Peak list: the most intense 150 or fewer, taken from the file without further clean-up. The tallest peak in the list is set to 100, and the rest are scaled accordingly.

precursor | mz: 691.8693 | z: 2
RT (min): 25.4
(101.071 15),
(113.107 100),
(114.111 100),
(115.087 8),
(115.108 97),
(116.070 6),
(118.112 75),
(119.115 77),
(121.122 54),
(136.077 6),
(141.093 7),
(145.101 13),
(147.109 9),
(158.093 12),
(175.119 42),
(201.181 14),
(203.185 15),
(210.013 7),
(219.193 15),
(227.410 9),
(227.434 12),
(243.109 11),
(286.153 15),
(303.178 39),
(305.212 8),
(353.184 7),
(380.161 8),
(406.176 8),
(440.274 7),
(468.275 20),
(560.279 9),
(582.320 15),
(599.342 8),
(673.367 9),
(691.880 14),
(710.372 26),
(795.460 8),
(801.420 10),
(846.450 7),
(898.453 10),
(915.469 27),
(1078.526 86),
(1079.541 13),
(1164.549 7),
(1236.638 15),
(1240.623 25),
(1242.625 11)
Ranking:
#1 (+304.21)-YNQLQEQR, probability 99%
Calculated mass: 1381.7257 Da | Mass error: -1.2 ppm | Explained intensity: 69% | Backbone bonds with an ion: 6 of 7 | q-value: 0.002
Matched peaks:
| m/z | ion |
|---|---|
| 175.119 | y1 +R |
| 303.178 | y2 +Q |
| 560.279 | y4 +QE |
| 673.367 | y5 +L |
| 801.420 | y6 +Q |
| 915.469 | y7 +N |
| 468.275 | b1 +(+304.21)-Y |
| 582.320 | b2 +N |
| 710.372 | b3 +Q |
| 158.093 | y1-NH3 |
| 286.153 | y2-NH3 |
| 243.109 | internal NQ |
| 101.071 | imm. Q |
| 136.077 | imm. Y |
| 305.212 | cleaved tag |
| 113.107 | reporter ion |
| 114.111 | reporter ion |
| 115.108 | reporter ion |
| 118.112 | reporter ion |
| 119.115 | reporter ion |
| 121.122 | reporter ion |

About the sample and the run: Taxonomy: Capra hircus. The sample: strain: Anhui white goat; material: ovary; itraq mix: prepubertal and pubertal ovaries. Proteolysis was carried out with trypsin. The measurements were made on Q Exactive HF.